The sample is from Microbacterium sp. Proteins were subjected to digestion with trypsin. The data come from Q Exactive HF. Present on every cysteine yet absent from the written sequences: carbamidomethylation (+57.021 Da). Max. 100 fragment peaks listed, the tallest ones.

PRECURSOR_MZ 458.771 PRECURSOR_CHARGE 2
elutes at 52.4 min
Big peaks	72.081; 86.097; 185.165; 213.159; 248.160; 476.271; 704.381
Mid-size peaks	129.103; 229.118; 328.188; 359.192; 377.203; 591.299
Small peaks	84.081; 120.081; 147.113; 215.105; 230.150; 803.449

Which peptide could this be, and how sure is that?
  LVLDVETK	0.99

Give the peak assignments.
185.165 a2, 86.097 imm. L/I, 704.381 y6, 72.081 imm. V, 248.160 y2, 213.159 b2, 476.271 y4, 591.299 y5, 359.192 y3-H2O, 129.103 y1-H2O, 229.118 int LD, 328.188 int VLD, 377.203 y3, 803.449 y7, 147.113 y1, 84.081 imm. K-NH3, 230.150 y2-H2O, 215.105 int DV